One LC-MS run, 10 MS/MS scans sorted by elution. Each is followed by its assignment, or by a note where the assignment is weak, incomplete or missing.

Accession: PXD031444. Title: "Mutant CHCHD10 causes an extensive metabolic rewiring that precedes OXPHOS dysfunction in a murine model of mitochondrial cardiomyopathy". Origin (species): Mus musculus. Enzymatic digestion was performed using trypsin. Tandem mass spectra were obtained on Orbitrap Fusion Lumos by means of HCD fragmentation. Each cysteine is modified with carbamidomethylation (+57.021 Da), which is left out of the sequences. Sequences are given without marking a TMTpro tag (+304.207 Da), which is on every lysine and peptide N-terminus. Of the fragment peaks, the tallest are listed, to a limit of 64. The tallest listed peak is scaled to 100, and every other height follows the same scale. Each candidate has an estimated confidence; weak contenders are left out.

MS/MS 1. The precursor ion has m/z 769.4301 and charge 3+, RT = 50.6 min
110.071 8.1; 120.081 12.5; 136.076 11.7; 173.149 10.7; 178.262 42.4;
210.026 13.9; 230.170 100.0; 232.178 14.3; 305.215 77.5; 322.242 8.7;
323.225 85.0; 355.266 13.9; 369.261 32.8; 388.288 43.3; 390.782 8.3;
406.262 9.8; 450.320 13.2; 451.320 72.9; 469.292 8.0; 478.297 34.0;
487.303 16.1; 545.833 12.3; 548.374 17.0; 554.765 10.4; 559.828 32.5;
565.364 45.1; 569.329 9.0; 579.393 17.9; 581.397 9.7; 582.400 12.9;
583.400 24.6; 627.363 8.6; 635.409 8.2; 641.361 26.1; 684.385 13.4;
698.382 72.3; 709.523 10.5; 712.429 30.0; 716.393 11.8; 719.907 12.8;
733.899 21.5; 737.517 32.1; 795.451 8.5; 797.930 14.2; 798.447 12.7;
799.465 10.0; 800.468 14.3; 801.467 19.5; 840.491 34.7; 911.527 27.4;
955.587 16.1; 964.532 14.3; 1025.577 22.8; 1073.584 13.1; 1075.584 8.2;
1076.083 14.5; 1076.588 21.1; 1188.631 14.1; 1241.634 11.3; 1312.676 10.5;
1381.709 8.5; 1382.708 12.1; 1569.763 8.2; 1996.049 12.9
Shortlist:
1) KW[Dioxidation]YYNAAGFNK	90%
Matched peaks: 305.215 [whole tag]; 451.320 [y1]; 698.382 [b5 2+]; 565.364 [y2]; 840.491 [y5]; 478.297 [b2 2+]; 369.261 [b1 2+]; 559.828 [b3 2+]; 737.517 [b1]; 712.429 [y3]; 911.527 [y6]; 641.361 [b4 2+]; 1025.577 [y7]; 733.899 [b6 2+]; 955.587 [b2]; 797.930 [b8 2+]; 1188.631 [y8]; 120.081 [imm(F)]; 136.076 [imm(Y)]; 709.523 [a1]; 1569.763 [y10]; 469.292 [b2-H2O 2+]

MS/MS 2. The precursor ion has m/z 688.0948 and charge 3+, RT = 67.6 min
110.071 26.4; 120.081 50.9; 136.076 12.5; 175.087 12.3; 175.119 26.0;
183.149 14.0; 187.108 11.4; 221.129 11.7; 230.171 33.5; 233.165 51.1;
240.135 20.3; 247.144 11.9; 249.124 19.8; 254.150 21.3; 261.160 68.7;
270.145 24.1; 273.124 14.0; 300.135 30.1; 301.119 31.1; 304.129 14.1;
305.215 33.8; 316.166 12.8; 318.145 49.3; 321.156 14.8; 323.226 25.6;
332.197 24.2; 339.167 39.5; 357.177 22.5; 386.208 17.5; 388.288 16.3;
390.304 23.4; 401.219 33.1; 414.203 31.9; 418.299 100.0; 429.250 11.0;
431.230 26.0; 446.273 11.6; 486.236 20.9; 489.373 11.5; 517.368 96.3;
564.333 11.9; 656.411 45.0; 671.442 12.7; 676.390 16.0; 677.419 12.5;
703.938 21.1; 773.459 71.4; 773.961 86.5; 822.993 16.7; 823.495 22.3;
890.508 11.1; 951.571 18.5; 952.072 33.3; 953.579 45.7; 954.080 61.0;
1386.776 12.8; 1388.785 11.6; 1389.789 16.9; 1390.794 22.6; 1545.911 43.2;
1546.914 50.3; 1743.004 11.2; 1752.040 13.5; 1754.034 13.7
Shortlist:
1) LVPGW[Oxidation]TKPITIGR	70%
Matched peaks: 418.299 [b1]; 517.368 [b2]; 773.961 [y11 2+ isotope]; 773.459 [y11 2+]; 1546.914 [y11 isotope]; 656.411 [y6]; 1545.911 [y11]; 305.215 [whole tag]; 175.119 [y1]; 390.304 [a1]; 823.495 [y12 2+ isotope]; 254.150 [internal VPG]; 703.938 [b7 2+]; 822.993 [y12 2+]; 671.442 [b4]; 446.273 [y4]; 489.373 [a2]; 890.508 [internal PGW[Oxidation]TK]; 429.250 [y4-NH3]

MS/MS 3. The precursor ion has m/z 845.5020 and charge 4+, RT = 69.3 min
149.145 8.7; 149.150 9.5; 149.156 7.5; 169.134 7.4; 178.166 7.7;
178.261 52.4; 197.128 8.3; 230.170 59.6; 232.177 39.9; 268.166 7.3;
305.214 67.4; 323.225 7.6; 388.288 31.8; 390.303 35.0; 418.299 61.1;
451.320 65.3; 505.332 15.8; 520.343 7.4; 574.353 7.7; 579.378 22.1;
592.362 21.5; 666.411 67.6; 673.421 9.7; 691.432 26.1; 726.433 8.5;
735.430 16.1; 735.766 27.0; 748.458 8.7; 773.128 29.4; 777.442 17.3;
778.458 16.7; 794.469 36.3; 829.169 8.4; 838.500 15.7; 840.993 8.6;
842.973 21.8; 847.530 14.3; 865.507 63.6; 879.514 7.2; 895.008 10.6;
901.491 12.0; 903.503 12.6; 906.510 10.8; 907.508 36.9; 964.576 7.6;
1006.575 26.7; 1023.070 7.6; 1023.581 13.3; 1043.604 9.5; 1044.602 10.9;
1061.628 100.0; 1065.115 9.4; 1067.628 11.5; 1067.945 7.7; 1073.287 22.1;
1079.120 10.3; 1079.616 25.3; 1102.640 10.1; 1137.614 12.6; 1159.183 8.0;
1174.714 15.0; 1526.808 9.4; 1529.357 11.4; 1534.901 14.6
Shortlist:
1) ISSVSEVMKDSKLPVAQSQK selected as M+1	99%
Matched peaks: 1061.628 [y7]; 666.411 [y3]; 305.214 [whole tag]; 451.320 [y1]; 865.507 [y5]; 418.299 [b1]; 907.508 [b6]; 794.469 [y4]; 390.303 [a1]; 773.128 [b13 3+]; 735.766 [b12 3+ isotope]; 1006.575 [b7]; 691.432 [b4]; 579.378 [y2]; 842.973 [b10 2+]; 592.362 [b3]; 777.442 [y4-NH3]; 778.458 [b5]; 735.430 [b12 3+]; 505.332 [b2]; 838.500 [b15 3+]; 1174.714 [y8]; 847.530 [y10 2+]; 1137.614 [b8]; 1044.602 [y7-NH3]; 1102.640 [b12 2+]; 673.421 [b4-H2O]; 748.458 [internal DSKL]; 840.993 [precursor-NH3 4+]; 197.128 [internal PV]; 1159.183 [b13 2+]; 574.353 [b3-H2O]; 964.576 [y6]; 169.134 [internal PV-CO]; 520.343 [internal SK]; 268.166 [internal PVA]; 879.514 [a6]

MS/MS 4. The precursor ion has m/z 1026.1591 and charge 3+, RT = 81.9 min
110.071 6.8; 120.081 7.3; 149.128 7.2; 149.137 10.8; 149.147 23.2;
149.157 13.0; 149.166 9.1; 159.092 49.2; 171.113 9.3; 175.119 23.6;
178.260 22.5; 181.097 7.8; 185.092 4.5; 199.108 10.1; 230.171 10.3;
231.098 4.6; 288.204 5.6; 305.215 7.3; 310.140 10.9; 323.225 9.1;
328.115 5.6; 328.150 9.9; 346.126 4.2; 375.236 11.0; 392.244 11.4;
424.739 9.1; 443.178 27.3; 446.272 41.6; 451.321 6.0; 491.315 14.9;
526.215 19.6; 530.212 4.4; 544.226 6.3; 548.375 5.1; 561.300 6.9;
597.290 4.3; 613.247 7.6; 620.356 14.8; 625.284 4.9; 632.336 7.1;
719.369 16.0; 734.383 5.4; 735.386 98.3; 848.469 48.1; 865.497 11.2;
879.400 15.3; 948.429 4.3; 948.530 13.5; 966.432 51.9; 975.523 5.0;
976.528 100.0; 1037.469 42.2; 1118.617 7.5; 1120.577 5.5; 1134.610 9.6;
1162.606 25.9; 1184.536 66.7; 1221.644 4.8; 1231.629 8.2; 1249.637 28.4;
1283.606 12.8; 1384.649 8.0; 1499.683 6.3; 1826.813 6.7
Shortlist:
1) SVEDLQWSPTEDTVFASCSADASIR selected as M+1	99%
Matched peaks: 976.528 [b6]; 735.386 [b4]; 1184.536 [y11]; 966.432 [y9]; 159.092 [imm(W)]; 848.469 [b5]; 1037.469 [y10]; 446.272 [y4]; 1249.637 [b8]; 443.178 [internal PTED]; 1162.606 [b7]; 175.119 [y1]; 719.369 [y7]; 879.400 [y8]; 491.315 [b2]; 620.356 [b3]; 948.530 [a6]; 1283.606 [y12]; 392.244 [b1]; 375.236 [y3]; 310.140 [internal PTE-H2O]; 199.108 [internal PT]; 328.150 [internal PTE]; 1134.610 [a7]; 171.113 [internal PT-CO]; 1231.629 [b8-H2O]; 1384.649 [y13]; 181.097 [internal PT-H2O]; 305.215 [whole tag]; 120.081 [imm(F)]; 632.336 [y6]; 561.300 [y5]; 1826.813 [y17]; 544.226 [internal PTEDT]; 1499.683 [y14]; 328.115 [internal TED-H2O]; 288.204 [y2]; 1221.644 [a8]; 231.098 [internal TE]; 185.092 [internal SP]; 948.429 [y9-H2O]; 346.126 [internal TED]

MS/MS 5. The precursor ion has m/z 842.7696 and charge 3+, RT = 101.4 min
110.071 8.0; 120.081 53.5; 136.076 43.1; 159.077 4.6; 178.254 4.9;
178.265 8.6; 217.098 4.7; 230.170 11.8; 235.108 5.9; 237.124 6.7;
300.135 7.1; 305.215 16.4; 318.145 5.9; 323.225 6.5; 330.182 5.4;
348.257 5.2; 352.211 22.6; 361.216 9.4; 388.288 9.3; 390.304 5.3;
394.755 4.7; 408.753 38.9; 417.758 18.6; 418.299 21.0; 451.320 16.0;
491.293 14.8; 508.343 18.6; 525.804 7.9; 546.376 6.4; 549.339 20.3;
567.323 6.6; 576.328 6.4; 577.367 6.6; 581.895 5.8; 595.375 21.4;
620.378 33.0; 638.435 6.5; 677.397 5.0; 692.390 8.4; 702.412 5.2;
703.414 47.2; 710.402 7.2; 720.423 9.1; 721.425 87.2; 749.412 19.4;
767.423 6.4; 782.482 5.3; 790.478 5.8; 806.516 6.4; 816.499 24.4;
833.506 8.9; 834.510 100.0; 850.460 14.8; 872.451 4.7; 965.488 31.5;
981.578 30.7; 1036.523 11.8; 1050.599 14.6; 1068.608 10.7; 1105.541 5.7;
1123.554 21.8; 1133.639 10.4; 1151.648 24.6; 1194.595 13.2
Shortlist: none found

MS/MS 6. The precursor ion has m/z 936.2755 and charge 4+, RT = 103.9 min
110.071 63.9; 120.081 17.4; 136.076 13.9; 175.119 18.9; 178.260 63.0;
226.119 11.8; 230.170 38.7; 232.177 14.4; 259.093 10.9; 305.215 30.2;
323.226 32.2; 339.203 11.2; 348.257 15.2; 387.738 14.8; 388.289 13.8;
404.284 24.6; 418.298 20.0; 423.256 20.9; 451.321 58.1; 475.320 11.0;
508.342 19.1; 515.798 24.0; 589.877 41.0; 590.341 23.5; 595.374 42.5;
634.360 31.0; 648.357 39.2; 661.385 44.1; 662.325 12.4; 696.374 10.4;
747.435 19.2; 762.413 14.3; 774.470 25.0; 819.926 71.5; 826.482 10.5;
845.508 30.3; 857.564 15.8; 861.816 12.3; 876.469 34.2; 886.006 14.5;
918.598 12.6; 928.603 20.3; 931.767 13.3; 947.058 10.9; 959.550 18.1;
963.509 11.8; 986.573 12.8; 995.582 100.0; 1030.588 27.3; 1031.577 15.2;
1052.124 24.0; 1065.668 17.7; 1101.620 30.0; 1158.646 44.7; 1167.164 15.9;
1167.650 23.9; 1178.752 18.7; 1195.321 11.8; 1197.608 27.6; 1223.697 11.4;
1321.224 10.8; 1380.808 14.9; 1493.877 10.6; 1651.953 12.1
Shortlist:
1) VADALANAAGHLDDLPGALSALSDLHAHKLR selected as M+1	99%
Matched peaks: 995.582 [y16 2+]; 819.926 [b14 2+]; 110.071 [imm(H)]; 1158.646 [b10]; 661.385 [b4]; 589.877 [y7 2+]; 648.357 [b11 2+]; 876.469 [b15 2+]; 845.508 [b6]; 305.215 [whole tag]; 1101.620 [b9]; 1030.588 [b8]; 774.470 [b5]; 404.284 [b1]; 1052.124 [y17 2+]; 928.603 [y5]; 175.119 [y1]; 1178.752 [y7]; 959.550 [b7]; 1065.668 [y6]; 857.564 [y4]; 1380.808 [y9]; 762.413 [b13 2+]; 931.767 [precursor-NH3 4+]; 986.573 [y16-H2O 2+]; 861.816 [y21 3+]; 1651.953 [y12]; 226.119 [internal PGA]; 1223.697 [y20 2+]; 339.203 [internal LPGA]; 475.320 [b2]; 947.058 [y15 2+]; 1493.877 [y10]; 826.482 [y12 2+]

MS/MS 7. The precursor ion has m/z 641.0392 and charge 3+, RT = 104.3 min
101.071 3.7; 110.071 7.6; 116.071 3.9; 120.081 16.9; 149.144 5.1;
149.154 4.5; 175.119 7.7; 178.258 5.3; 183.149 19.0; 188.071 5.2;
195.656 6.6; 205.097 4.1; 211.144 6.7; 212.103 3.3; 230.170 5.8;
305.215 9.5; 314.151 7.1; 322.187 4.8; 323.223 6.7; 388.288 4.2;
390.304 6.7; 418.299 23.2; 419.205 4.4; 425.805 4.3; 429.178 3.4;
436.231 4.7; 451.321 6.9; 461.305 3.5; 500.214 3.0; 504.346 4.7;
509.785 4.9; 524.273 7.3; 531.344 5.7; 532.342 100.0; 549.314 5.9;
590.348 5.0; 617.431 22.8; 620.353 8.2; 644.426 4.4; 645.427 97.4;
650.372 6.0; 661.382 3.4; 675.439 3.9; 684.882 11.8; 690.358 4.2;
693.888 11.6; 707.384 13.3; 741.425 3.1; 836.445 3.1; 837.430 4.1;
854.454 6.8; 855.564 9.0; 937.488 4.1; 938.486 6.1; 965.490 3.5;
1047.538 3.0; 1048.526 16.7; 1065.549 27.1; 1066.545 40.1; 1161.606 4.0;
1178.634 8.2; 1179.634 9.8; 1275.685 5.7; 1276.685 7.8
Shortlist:
1) INLPIQ[Ammonia-loss]TFSALNFR	40%
Matched peaks: 532.342 [b2]; 645.427 [b3]; 418.299 [b1]; 617.431 [a3]; 183.149 [internal LP-CO]; 120.081 [imm(F)]; 1048.526 [y9-H2O]; 707.384 [y6]; 305.215 [whole tag]; 855.564 [b5]; 620.353 [y5]; 175.119 [y1]; 854.454 [y7]; 211.144 [internal LP]; 390.304 [a1]; 549.314 [y4]; 322.187 [y2]; 504.346 [a2]; 436.231 [y3]; 419.205 [y3-NH3]; 690.358 [y6-NH3]; 837.430 [y7-NH3]; 937.488 [y8-H2O]; 1161.606 [y10-H2O]; 836.445 [y7-H2O]

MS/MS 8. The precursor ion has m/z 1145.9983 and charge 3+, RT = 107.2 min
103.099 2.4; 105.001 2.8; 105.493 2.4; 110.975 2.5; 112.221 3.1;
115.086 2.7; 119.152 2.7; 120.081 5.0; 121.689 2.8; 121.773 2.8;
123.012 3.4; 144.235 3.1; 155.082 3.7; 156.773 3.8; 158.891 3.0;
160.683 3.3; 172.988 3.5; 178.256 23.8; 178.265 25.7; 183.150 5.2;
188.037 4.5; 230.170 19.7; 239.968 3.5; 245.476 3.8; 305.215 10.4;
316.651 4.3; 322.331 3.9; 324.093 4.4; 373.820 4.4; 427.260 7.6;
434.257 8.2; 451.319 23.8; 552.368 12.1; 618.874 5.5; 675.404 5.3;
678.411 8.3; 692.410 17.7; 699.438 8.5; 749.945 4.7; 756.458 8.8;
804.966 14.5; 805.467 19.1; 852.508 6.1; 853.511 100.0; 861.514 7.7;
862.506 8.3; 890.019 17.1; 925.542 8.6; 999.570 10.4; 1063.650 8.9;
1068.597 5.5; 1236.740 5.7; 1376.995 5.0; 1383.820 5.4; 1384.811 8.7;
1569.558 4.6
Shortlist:
1) ELQKEFPQLGAFSSLSPIPGFTK selected as M+2	99%
Matched peaks: 853.511 [y5]; 451.319 [y1]; 805.467 [b8 2+ isotope]; 692.410 [b6 2+]; 890.019 [b10 2+]; 804.966 [b8 2+]; 552.368 [y2]; 305.215 [whole tag]; 1063.650 [y7]; 756.458 [y4]; 925.542 [b11 2+]; 699.438 [y3]; 434.257 [b1]; 861.514 [b9 2+]; 427.260 [y5 2+]; 852.508 [b9-H2O 2+]; 1236.740 [b5]; 618.874 [b5 2+]; 1383.820 [b6]; 675.404 [b3]; 120.081 [imm(F)]; 155.082 [internal PG]

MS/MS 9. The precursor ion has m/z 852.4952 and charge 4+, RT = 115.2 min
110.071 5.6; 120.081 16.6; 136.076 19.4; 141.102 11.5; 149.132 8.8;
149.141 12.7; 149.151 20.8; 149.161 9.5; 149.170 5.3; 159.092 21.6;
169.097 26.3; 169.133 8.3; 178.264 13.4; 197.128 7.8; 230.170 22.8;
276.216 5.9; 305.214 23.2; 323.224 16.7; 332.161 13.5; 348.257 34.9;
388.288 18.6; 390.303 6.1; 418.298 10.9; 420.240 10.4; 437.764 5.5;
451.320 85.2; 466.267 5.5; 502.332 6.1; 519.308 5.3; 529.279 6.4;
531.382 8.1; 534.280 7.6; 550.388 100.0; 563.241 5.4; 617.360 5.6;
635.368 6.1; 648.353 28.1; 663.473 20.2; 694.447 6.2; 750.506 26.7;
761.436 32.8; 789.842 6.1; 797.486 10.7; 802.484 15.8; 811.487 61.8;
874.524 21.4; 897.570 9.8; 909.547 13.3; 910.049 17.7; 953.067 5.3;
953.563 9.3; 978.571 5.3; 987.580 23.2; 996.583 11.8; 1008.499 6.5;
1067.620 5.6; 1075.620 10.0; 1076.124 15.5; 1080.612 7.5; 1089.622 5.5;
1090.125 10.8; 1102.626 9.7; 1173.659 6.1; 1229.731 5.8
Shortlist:
1) DVEILLDSKPVSSWPAYFSIVK selected as M+1	99%
Matched peaks: 550.388 [y2]; 451.320 [y1]; 811.487 [b9 2+]; 761.436 [b4]; 648.353 [b3]; 750.506 [y4]; 169.097 [internal PA]; 305.214 [whole tag]; 987.580 [b13-H2O 2+]; 159.092 [imm(W)]; 874.524 [b5]; 663.473 [y3]; 136.076 [imm(Y)]; 910.049 [b11 2+ isotope]; 120.081 [imm(F)]; 802.484 [b9-H2O 2+]; 332.161 [internal PAY]; 909.547 [b11 2+]; 996.583 [b13 2+]; 141.102 [internal PA-CO]; 1090.125 [b14 2+ isotope]; 420.240 [b1]; 897.570 [y5]; 1102.626 [b7]; 953.563 [b12 2+ isotope]; 169.133 [internal PV-CO]; 197.128 [internal PV]; 1080.612 [b14-H2O 2+]; 635.368 [internal DSK]; 1173.659 [b16 2+]; 617.360 [internal DSK-H2O]; 1089.622 [b14 2+]; 519.308 [b2]; 953.067 [b12 2+]

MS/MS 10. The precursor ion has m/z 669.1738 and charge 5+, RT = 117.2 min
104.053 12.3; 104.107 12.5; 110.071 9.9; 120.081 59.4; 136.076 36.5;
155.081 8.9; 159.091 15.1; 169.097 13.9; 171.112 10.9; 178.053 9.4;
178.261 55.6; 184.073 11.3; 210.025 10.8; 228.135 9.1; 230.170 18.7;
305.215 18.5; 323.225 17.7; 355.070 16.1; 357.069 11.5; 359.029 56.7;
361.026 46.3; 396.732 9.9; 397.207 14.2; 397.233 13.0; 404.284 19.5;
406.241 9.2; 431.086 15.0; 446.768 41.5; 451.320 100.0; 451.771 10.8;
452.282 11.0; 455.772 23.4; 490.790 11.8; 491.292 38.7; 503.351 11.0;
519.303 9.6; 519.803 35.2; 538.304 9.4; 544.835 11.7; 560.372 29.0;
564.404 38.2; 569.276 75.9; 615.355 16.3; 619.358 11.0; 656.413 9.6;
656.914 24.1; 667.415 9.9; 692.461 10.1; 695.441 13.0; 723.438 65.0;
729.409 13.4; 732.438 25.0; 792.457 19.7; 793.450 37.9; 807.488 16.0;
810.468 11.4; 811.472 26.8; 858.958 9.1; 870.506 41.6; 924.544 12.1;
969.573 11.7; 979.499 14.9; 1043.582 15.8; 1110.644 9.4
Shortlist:
1) VVGYFVSGCDPTIMGIGPVPAIN[Deamidated]GALK	85%
Matched peaks: 451.320 [y1]; 723.438 [b4]; 120.081 [imm(F)]; 870.506 [b5]; 564.404 [y2]; 136.076 [imm(Y)]; 560.372 [b3]; 404.284 [b1]; 305.215 [whole tag]; 807.488 [y5]; 397.207 [internal PAIN[Deamidated]]; 695.441 [a4]; 104.053 [imm(M)]; 544.835 [y8 2+]; 969.573 [b6]; 503.351 [b2]; 452.282 [y6-NH3 2+]; 692.461 [y4]; 228.135 [internal GIG]